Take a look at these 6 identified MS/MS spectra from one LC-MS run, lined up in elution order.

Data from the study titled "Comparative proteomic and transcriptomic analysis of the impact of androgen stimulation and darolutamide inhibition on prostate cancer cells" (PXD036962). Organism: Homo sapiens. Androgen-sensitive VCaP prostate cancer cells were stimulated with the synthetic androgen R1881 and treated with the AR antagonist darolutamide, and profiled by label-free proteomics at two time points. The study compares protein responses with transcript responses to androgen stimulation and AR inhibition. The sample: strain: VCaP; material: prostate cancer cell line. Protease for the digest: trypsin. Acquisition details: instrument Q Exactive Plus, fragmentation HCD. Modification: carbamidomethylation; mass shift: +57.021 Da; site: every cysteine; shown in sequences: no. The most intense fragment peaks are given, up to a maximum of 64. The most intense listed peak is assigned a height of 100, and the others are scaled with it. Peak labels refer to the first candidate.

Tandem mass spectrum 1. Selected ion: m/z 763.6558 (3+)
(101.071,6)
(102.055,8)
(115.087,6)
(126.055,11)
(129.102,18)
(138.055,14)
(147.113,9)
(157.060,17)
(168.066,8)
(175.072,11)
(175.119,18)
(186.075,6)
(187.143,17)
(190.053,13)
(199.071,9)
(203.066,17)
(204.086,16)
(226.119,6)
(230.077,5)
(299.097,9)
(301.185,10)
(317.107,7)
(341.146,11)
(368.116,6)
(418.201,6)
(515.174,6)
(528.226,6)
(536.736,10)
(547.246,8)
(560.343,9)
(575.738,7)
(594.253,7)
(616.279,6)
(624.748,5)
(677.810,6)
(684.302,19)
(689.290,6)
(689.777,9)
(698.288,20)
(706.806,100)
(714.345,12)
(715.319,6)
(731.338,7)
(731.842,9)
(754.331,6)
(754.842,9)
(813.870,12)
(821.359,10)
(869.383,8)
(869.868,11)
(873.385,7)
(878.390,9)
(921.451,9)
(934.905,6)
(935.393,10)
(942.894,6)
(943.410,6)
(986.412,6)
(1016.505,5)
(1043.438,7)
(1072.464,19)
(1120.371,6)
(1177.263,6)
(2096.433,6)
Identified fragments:
- y1 +R, 175.119
- y3 +NE, 418.201
- y4 +E, 547.246
- y5 +H, 684.302
- y6 +H, 821.359
- y7 +N, 935.393
- y8 +H, 1072.464
- y8++, 536.736
- y9++ +D, 594.253
- y11++ +PQ, 706.806
- y13++ +TL, 813.870
- y14++ +E, 878.390
- y16++ +SE, 986.412
- y18++ +GG, 1043.438
- b2 +SD, 203.066
- b4 +GG, 317.107
- y8-NH3++, 528.226
- y11-NH3++, 698.288
- y12-H2O++, 754.331
- y12-NH3++, 754.842
- y14-H2O++, 869.383
- y14-NH3++, 869.868
- b4-H2O, 299.097
- b6-H2O, 515.174
- a2, 175.072
- int. PQ, 226.119
- int. DGG, 230.077
- int. PQD, 341.146
- Imm-Q, 101.071
- Imm-E, 102.055
Peptide: SDGGSEETLPQDHNHHENER isolated at M+1
Conf.: almost certain
Next best: n/a
Theoretical neutral mass: 2286.9486 Da

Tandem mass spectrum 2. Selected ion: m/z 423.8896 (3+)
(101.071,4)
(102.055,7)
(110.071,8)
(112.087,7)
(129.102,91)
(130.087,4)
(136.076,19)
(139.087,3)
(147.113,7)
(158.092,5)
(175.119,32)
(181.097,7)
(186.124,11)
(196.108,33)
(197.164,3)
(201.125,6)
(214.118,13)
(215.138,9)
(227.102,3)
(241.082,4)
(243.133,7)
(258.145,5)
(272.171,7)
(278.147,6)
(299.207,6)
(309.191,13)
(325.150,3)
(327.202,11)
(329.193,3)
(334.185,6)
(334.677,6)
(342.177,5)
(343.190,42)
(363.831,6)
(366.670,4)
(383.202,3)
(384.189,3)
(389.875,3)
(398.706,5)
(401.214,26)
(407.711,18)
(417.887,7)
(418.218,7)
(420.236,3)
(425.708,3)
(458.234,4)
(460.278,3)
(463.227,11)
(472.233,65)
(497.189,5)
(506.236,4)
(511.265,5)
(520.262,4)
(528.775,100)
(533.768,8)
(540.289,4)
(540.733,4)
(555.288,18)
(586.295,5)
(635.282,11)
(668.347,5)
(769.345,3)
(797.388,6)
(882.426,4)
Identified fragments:
- y1 +R, 175.119
- y3 +PE, 401.214
- y5++ +QR, 343.190
- y6++ +E, 407.711
- y7++ +E, 472.233
- y8++ +L, 528.775
- b2 +(fo)-GK, 214.118
- b3 +L, 327.202
- y1-NH3, 158.092
- y3-H2O, 383.202
- y3-NH3, 384.189
- y4-NH3, 540.289
- y5-NH3, 668.347
- y5-H2O++, 334.185
- y5-NH3++, 334.677
- y6-NH3, 797.388
- y6-H2O++, 398.706
- y7-H2O++, 463.227
- y8-NH3++, 520.262
- b2-H2O, 196.108
- b3-H2O, 309.191
- a2, 186.124
- a3, 299.207
- prec-H2O+++, 417.887
- prec-NH3+++, 418.218
- int. LE-CO, 215.138
- int. PE, 227.102
- int. LE, 243.133
- int. EQRP, 511.265
- Imm-Q, 101.071
- Imm-E, 102.055
- Imm-R-NH3, 112.087
Peptide: (fo)-GKLEEQRPER
Conf.: highly likely
Next best: n/a
Theoretical neutral mass: 1268.6473 Da

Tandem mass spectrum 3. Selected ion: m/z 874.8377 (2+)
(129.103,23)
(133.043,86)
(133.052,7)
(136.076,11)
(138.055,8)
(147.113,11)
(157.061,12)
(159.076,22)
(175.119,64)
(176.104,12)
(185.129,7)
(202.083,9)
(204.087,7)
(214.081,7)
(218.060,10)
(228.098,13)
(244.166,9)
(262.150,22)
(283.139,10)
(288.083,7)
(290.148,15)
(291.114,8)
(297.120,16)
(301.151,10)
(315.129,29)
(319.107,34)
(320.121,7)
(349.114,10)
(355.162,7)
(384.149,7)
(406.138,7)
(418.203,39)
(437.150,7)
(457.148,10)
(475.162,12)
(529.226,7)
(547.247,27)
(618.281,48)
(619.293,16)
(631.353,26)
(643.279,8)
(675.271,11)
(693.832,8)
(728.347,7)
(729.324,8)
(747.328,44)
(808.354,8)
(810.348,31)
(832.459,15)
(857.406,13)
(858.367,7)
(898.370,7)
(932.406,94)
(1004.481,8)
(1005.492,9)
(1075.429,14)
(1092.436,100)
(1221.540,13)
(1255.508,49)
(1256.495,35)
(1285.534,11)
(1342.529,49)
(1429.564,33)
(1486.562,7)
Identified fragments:
- y1 +R, 175.119
- y2 +D, 290.148
- y3 +Q, 418.203
- y4 +E, 547.247
- y5 +A, 618.281
- y6 +E, 747.328
- y8 +GQ, 932.406
- y9 +C, 1092.436
- y10 +Y, 1255.508
- y11 +S, 1342.529
- y12 +S, 1429.564
- b2 +TG, 159.076
- b3 +C, 319.107
- b4 +S, 406.138
- b5-H2O, 475.162
- a3, 291.114
- int. GC, 218.060
- int. GQE-H2O, 297.120
- int. GQE, 315.129
- Imm-C(cam), 133.043
- Imm-Y, 136.076
Peptide: TGCSSYCGQEAEQDR isolated at M+1
Conf.: almost certain
Next best: n/a
Theoretical neutral mass: 1746.6574 Da

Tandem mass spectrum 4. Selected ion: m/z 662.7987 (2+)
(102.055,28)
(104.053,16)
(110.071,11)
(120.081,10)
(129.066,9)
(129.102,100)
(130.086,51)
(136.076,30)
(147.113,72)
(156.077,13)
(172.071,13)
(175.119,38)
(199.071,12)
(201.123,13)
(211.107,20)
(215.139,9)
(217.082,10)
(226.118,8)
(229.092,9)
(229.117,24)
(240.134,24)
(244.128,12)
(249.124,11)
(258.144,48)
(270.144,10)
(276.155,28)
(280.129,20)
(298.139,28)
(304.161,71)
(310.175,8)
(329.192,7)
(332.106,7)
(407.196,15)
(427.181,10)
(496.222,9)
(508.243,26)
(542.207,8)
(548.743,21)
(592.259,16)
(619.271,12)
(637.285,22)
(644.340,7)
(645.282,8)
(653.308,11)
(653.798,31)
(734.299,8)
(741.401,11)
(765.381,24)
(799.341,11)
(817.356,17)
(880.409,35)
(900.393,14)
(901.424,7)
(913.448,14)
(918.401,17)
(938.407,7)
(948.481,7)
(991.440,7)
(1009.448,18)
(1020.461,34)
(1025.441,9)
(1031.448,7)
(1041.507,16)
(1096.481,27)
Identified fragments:
- y1 +K, 147.113
- y2 +E, 276.155
- y3 +M, 407.196
- y4 +T, 508.243
- y5 +E, 637.285
- y6 +K, 765.381
- y7 +D, 880.409
- y8 +E, 1009.448
- y9 +S, 1096.481
- y9++, 548.743
- y10++ +S, 592.259
- b2 +(fo)-LS, 229.117
- b7, 817.356
- b8 +T, 918.401
- y1-H2O, 129.102
- y1-NH3, 130.086
- y2-H2O, 258.144
- y5-H2O, 619.271
- y8-H2O, 991.440
- y8-H2O++, 496.222
- b2-H2O, 211.107
- b3-H2O, 298.139
- b4-H2O, 427.181
- b5-H2O, 542.207
- b7-H2O, 799.341
- b8-H2O, 900.393
- a2, 201.123
- prec-H2O++, 653.798
- int. SE-H2O, 199.071
- int. SE, 217.082
- int. DK, 244.128
- int. SED, 332.106
- Imm-E, 102.055
- Imm-M, 104.053
Peptide: (fo)-LSSEDKETMEK
Conf.: highly likely
Next best: n/a
Theoretical neutral mass: 1323.5864 Da

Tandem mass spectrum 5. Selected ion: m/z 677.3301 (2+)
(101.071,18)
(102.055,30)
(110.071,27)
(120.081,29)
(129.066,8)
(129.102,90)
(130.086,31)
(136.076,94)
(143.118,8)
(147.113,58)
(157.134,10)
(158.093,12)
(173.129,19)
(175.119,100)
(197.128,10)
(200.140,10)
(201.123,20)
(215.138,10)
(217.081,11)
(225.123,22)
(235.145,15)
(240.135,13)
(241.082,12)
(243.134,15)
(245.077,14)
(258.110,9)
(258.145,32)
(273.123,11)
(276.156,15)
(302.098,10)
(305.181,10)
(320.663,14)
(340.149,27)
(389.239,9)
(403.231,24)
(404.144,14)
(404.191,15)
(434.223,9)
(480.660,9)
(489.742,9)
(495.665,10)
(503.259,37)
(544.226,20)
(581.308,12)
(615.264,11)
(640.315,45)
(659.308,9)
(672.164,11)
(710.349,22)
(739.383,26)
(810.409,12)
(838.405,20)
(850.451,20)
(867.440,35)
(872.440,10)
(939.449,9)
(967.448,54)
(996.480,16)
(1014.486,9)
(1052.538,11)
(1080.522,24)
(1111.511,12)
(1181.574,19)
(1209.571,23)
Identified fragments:
- y1 +R, 175.119
- y3 +ND, 404.191
- y4 +V, 503.259
- y5 +H, 640.315
- y6 +V, 739.383
- y7 +A, 810.409
- y8 +G, 867.440
- y8++, 434.223
- y9 +E, 996.480
- y10 +D, 1111.511
- b2 +(fo)-LT, 243.134
- b5 +DEG, 544.226
- b6 +A, 615.264
- y1-NH3, 158.093
- y2-NH3, 273.123
- y9-H2O++, 489.742
- b2-H2O, 225.123
- b3-H2O, 340.149
- a2, 215.138
- int. EGA, 258.110
- int. DEG, 302.098
- Imm-E, 102.055
- Imm-H, 110.071
Peptide: (fo)-LTDEGAVHVNDR
Conf.: highly likely
Next best: n/a
Theoretical neutral mass: 1352.6321 Da

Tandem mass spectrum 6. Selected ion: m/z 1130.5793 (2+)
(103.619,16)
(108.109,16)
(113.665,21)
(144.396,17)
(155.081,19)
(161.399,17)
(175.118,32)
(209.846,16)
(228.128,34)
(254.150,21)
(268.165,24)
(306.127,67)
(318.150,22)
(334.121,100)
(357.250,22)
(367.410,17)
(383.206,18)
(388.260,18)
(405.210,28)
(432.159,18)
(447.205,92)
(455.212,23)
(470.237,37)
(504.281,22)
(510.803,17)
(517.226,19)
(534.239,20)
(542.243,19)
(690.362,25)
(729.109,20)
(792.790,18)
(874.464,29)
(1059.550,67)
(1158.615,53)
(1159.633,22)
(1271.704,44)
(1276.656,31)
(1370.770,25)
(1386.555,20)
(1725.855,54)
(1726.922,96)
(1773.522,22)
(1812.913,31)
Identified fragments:
- y1 +R, 175.118
- y3 +TE, 405.210
- y4 +V, 504.281
- y5 +W, 690.362
- y7 +AL, 874.464
- y9 +AN, 1059.550
- y10 +V, 1158.615
- y11 +L, 1271.704
- y12 +V, 1370.770
- y16, 1812.913
- b2 +M(ox)W, 334.121
- b3 +L, 447.205
- b4 +S, 534.239
- b3-CH4SO, 383.206
- b4-CH4SO, 470.237
- a2, 306.127
- int. PEEV, 455.212
Peptide: M(ox)WLSPEEVLVANALWVTER isolated at M+1
Conf.: highly likely
Next best: MW(ox)LSPEEVLVANALWVTER isolated at M+1 [less likely]
The doubt is over which residue is modified.
Theoretical neutral mass: 2258.1405 Da